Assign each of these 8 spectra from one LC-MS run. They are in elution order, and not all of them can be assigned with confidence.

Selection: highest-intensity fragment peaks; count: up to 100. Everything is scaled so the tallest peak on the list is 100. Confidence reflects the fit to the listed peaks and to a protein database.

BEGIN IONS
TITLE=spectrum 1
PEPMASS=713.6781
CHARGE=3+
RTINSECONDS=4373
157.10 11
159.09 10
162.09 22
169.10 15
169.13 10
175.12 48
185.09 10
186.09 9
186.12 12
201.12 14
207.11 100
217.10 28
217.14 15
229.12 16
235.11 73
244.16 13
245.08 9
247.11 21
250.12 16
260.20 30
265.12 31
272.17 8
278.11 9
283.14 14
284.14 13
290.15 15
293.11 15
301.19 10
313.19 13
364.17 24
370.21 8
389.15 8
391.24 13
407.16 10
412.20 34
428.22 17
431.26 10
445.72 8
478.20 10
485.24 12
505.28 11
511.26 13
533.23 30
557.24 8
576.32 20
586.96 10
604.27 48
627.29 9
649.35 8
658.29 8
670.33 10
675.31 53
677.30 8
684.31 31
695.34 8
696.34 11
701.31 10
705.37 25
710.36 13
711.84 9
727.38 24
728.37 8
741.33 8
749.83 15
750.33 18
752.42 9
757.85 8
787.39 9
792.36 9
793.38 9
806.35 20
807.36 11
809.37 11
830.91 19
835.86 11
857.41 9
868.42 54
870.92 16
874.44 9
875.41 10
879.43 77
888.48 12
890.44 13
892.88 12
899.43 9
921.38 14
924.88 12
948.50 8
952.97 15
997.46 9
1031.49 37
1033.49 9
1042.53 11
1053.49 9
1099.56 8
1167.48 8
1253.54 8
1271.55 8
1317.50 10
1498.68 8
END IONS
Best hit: FSFPSKDNK[Carbamidomethyl]YYEANMIK (prob. 60%) or FSFPSK[Carbamidomethyl]DNKYYEANMIK (prob. 10%)
Fragment ions for the first candidate: {"a2": 207.11, "b2-H2O": 217.10, "b2": 235.11, "y2": 260.20, "internal PSK": 313.19, "b3-H2O": 364.17, "y3": 391.24, "internal PSKD": 428.22, "internal YEAN": 478.20, "y4": 505.28, "y5": 576.32, "b10-H2O^2": 627.29, "y6": 705.37, "internal PSKDNK[Carbamidomethyl]": 727.38, "y12^2": 787.39, "b7-NH3": 792.36, "b7": 809.37, "y13^2": 830.91, "y7": 868.42, "y14-NH3^2": 870.92, "y14^2": 879.43, "y15^2": 952.97, "y8": 1031.49}

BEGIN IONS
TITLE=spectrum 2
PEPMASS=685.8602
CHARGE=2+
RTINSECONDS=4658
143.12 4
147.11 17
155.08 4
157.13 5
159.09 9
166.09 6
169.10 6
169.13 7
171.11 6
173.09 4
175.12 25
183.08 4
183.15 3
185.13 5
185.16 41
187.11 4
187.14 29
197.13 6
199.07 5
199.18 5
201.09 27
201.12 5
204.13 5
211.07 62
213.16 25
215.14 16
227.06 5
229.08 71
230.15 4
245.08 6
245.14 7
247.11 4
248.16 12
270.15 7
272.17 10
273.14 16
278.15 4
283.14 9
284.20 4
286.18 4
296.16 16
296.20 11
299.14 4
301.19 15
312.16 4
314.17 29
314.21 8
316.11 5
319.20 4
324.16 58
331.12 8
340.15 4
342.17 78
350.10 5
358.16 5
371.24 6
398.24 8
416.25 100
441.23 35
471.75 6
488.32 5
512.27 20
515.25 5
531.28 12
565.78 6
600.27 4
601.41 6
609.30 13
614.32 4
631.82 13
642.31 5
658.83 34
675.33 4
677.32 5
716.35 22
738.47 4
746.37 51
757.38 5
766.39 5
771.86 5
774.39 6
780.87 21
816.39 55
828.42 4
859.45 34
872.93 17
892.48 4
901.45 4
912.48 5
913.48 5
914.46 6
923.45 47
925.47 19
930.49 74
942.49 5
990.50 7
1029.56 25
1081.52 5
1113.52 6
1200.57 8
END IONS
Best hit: [Delta:H(2)C(2)]-DSLVAISQDPATK (prob. 90%)
Mass error: -2.2 ppm | Bond coverage: 10 of 12 | Order not shown by the fragments: D1-S2, S7-Q8
Fragment ions: {"internal VA-CO": 143.12, "y1": 147.11, "internal AT-H2O": 155.08, "internal AI-CO": 157.13, "internal PA": 169.10, "internal VA": 171.11, "internal AT": 173.09, "internal AI": 185.13, "internal LV-CO": 185.16, "a2": 201.09, "internal SL": 201.12, "b2-H2O": 211.07, "internal LV": 213.16, "b2": 229.08, "y2-H2O": 230.15, "y2": 248.16, "internal PAT": 270.15, "internal LVA": 284.20, "y3-H2O": 301.19, "a3": 314.17, "y3": 319.20, "b3-H2O": 324.16, "internal SQD": 331.12, "b3": 342.17, "y4-H2O": 398.24, "y4": 416.25, "b4": 441.23, "b5": 512.27, "y5": 531.28, "y6-NH3": 642.31, "y7": 746.37, "y8": 859.45, "y9-H2O": 912.48, "y9": 930.49, "y10": 1029.56}

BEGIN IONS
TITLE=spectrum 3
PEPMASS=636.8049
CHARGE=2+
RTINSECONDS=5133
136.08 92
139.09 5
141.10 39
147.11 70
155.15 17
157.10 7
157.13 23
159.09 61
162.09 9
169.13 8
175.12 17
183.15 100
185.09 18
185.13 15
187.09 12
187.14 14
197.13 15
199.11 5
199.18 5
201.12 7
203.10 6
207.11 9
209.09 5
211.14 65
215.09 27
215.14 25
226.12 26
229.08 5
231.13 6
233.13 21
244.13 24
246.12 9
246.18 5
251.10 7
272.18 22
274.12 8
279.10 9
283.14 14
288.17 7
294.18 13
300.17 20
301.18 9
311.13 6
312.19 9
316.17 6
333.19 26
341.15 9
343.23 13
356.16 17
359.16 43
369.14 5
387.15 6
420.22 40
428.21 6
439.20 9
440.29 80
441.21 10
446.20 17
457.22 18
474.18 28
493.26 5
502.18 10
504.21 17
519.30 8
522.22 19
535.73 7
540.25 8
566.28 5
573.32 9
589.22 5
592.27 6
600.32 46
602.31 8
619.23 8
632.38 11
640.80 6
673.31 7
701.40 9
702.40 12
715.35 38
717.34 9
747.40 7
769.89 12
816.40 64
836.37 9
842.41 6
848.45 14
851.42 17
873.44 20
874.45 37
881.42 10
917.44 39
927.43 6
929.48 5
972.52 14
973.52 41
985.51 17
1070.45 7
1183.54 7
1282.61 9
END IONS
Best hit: C[Pyro-carbamidomethyl]VLTTDC[Carbamidomethyl]PPVK (prob. 70%)
Fragment ions: {"y1": 147.11, "a2": 215.09, "y2": 246.18, "internal PPV": 294.18, "y3": 343.23, "b3": 356.16, "b4-H2O": 439.20, "y4": 440.29, "b4": 457.22, "b5-H2O": 540.25, "y5": 600.32, "y6": 715.35, "y7": 816.40, "y8": 917.44}

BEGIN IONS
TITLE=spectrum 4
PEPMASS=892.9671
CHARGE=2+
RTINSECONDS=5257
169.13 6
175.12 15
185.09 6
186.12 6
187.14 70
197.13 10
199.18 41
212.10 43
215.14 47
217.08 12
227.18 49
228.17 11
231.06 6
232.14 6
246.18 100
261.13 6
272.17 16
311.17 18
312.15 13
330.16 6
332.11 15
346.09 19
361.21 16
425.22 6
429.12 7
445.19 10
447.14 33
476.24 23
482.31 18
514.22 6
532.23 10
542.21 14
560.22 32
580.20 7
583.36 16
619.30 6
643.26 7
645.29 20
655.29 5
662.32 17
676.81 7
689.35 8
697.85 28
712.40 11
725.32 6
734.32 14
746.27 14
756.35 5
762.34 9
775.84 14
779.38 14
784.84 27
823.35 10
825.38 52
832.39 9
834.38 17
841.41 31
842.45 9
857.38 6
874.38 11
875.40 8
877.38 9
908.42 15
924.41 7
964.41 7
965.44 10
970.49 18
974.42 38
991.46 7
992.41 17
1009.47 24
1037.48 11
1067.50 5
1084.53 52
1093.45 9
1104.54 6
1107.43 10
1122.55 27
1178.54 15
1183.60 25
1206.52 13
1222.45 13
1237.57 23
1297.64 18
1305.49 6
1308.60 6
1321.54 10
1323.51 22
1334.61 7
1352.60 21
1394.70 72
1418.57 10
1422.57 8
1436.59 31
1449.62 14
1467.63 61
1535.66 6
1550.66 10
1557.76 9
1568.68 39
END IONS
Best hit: LLYPNVNEEETPLPR selected as M+1 (prob. 99%)
Bond coverage: 11 of 14 | Order not shown by the fragments: P12-L13
Fragment ions: {"y1": 175.12, "a2": 199.18, "b2": 227.18, "y2": 272.17, "internal PNV": 311.17, "internal PNVN": 425.22, "y4": 482.31, "y5": 583.36, "y12^2": 697.85, "y6": 712.40, "y13^2": 779.38, "y8": 970.49, "y9-NH3": 1067.50, "y9": 1084.53, "y10": 1183.60, "y11": 1297.64, "y12": 1394.70, "y13": 1557.76}

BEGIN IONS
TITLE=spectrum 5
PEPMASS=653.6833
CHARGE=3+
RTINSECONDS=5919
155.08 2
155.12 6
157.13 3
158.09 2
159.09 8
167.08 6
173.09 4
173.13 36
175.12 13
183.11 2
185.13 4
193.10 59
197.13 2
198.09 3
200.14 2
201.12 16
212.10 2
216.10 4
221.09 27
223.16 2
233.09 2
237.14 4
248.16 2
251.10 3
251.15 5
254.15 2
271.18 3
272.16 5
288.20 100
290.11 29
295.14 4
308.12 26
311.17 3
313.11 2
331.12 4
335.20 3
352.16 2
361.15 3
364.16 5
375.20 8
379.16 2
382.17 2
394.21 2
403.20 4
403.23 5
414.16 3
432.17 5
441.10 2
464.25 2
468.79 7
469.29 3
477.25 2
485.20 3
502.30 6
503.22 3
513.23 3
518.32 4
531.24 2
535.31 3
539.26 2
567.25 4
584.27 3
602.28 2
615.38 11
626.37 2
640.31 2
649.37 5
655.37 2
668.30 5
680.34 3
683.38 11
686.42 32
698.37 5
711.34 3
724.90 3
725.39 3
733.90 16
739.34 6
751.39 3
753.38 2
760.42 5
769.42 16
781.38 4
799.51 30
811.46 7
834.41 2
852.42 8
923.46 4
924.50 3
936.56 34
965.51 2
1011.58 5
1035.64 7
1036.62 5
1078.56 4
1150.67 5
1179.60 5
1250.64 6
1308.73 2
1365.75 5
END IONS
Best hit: GYSIATGGTDVHLALVDLR selected as M+1 (prob. 99%)
Bond coverage: 16 of 18 | Protein's organism: Bombyx mori | Order not shown by the fragments: G1-Y2, G8-T9
Fragment ions: {"internal AT-H2O": 155.08, "internal IA-CO": 157.13, "y1-NH3": 158.09, "internal AT": 173.09, "internal SI-CO": 173.13, "y1": 175.12, "internal SI-H2O": 183.11, "internal IA": 185.13, "a2": 193.10, "internal TGG-H2O": 198.09, "internal SI": 201.12, "internal TGG": 216.10, "b2": 221.09, "internal HL-CO": 223.16, "internal YS-H2O": 233.09, "internal VH": 237.14, "internal YS": 251.10, "internal HL": 251.15, "internal SIA-H2O": 254.15, "y2-NH3": 271.18, "internal SIA": 272.16, "y2": 288.20, "b3-H2O": 290.11, "b3": 308.12, "internal GGTD": 331.12, "internal DVH": 352.16, "y3": 403.23, "y8^2": 468.79, "y4": 502.30, "y9^2": 518.32, "y5": 615.38, "y13^2": 683.38, "y6": 686.42, "y14-H2O^2": 724.90, "y14-NH3^2": 725.39, "y14^2": 733.90, "y15-H2O^2": 760.42, "y15^2": 769.42, "y7": 799.51, "y8": 936.56, "y9": 1035.64, "y10": 1150.67, "y12": 1308.73, "y13": 1365.75}

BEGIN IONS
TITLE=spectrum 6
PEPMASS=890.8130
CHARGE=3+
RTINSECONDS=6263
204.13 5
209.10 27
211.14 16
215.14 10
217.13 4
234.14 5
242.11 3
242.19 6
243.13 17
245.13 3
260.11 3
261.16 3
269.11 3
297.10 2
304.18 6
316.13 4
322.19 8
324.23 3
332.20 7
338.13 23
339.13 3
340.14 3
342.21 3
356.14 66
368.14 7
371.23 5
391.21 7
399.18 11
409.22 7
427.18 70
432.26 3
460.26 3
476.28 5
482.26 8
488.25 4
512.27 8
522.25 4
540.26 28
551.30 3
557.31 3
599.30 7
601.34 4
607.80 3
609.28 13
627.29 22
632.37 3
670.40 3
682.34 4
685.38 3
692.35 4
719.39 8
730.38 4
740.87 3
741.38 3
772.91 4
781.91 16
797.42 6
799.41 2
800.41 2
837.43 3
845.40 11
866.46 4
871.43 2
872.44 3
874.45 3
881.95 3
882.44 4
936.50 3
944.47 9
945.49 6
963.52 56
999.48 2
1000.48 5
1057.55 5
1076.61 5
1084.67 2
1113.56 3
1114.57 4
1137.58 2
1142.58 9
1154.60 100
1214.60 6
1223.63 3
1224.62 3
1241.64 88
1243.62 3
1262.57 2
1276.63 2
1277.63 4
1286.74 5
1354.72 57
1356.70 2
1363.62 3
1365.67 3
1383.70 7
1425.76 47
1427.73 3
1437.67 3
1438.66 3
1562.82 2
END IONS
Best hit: LKEWIDKNDPGSPLIPFSGVLESK selected as M+1 (prob. 99%)
Bond coverage: 14 of 23 | Order not shown by the fragments: L1-K2, D6-D9, P10-S12, G19-V20, L21-E22, S23-K24
Fragment ions: {"y2": 234.14, "b2": 242.19, "b3": 371.23, "y4": 476.28, "y9^2": 482.26, "b4": 557.31, "y6": 632.37, "b5": 670.40, "b12^2": 692.35, "y7": 719.39, "b13^2": 740.87, "b13^2 iso1": 741.38, "b14^2": 797.42, "y8": 866.46, "y9-H2O": 945.49, "y9": 963.52, "y10": 1076.61, "b9": 1142.58, "y12": 1286.74, "b12-H2O": 1365.67, "b12": 1383.70}

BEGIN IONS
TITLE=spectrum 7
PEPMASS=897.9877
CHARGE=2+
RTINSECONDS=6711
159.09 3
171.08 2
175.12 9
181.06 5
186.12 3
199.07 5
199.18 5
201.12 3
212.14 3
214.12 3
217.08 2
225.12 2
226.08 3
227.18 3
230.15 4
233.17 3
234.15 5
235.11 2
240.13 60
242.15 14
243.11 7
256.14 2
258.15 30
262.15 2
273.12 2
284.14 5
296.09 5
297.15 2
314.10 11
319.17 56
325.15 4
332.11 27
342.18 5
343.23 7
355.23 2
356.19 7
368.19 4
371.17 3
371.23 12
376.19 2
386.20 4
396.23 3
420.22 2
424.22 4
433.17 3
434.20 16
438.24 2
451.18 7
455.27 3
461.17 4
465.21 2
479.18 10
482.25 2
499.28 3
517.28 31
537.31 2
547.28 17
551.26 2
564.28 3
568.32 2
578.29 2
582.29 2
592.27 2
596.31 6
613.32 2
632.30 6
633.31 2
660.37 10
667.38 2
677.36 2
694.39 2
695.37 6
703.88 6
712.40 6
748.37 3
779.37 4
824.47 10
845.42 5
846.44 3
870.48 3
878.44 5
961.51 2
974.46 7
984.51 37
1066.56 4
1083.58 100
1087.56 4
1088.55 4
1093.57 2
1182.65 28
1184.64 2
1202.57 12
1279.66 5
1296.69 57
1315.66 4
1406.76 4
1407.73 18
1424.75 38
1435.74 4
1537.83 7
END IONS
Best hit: GSIIQNVVNN[Ammonia-loss]LIIDGSR (prob. 45%) or GSIIQNVVN[Ammonia-loss]NLIIDGSR (prob. 25%)
Fragment ions for the first candidate: {"y1": 175.12, "internal NV-CO": 186.12, "internal II-CO": 199.18, "internal SI": 201.12, "internal NV": 214.12, "internal II": 227.18, "a3": 230.15, "b3-H2O": 240.13, "internal IQ": 242.15, "internal QN": 243.11, "b3": 258.15, "y2": 262.15, "y3": 319.17, "internal NN[Ammonia-loss]L": 325.15, "internal QNV": 342.18, "a4": 343.23, "internal IIQ": 355.23, "internal IQN": 356.19, "b4": 371.23, "internal VNN[Ammonia-loss]L": 424.22, "y4": 434.20, "internal NN[Ammonia-loss]LI": 438.24, "y5": 547.28, "b6-NH3": 596.31, "y6": 660.37, "b7-H2O": 694.39, "b7-NH3": 695.37, "y13-H2O^2": 703.88, "b7": 712.40, "y8": 870.48, "y9": 984.51, "y10-NH3": 1066.56, "y10": 1083.58, "y11": 1182.65, "y12-NH3": 1279.66, "y12": 1296.69, "y13-NH3": 1407.73, "y13": 1424.75, "y14": 1537.83}

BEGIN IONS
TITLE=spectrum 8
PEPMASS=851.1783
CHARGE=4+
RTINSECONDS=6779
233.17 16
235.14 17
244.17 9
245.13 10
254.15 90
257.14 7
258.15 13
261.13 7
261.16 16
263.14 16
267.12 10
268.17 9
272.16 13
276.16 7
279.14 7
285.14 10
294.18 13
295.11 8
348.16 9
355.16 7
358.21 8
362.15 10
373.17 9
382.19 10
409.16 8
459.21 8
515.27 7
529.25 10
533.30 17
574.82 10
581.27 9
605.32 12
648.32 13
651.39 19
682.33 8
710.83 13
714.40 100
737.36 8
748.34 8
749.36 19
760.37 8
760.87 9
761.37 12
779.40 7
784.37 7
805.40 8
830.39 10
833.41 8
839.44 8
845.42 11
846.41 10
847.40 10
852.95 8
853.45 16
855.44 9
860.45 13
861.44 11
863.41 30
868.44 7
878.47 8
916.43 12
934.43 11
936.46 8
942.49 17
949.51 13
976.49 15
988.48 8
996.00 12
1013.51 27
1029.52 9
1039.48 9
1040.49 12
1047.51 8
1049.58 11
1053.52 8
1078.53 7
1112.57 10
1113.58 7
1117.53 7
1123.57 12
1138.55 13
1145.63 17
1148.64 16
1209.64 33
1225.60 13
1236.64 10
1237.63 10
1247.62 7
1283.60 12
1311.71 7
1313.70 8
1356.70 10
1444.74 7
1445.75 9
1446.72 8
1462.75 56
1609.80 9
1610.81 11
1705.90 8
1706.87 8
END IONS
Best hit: ATVVGTN[Deamidated]GHITIEDPFHFPEIFINTDGTVEK selected as M+2 (prob. 75%) or ATVVGTNGHITIEDPFHFPEIFINTDGTVEK selected as M+3 (prob. 15%)
Protein's organism: Bombyx mori
Fragment ions for the first candidate: {"a3": 244.17, "b3-H2O": 254.15, "y2-H2O": 258.15, "b3": 272.16, "y2": 276.16, "internal VGTN[Deamidated]": 373.17, "internal PFH": 382.19, "internal TIED": 459.21, "y5-H2O": 515.27, "y5": 533.30, "y6": 648.32, "y7": 749.36, "y14^2": 805.40, "parent-NH3^4": 846.41, "y8": 863.41, "y9": 976.49, "y17^2": 996.00, "y18^2": 1053.52, "y10": 1123.57, "y11": 1236.64, "y13-H2O": 1444.74, "y13-H2O iso1": 1445.75, "y13": 1462.75, "y14": 1609.80, "y14 iso1": 1610.81}

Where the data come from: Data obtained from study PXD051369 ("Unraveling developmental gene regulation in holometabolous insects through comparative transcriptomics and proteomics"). The sample was sourced from Bombyx mori. Developmental time course of the silkworm Bombyx mori covering egg, larval, pupal and adult stages, profiled by paired proteomics and 3' RNA-seq from the same whole-animal samples. Five pooled replicates per timepoint were measured by label-free single-shot proteomics to characterise stage-specific protein dynamics and compare them with transcripts and with Drosophila melanogaster. Experimental condition: material: whole animal; time: egg, freshly laid (white); stage: egg. Peptides were produced with trypsin as the protease. Fragmentation was carried out by HCD, with Orbitrap Exploris 480 as the instrument.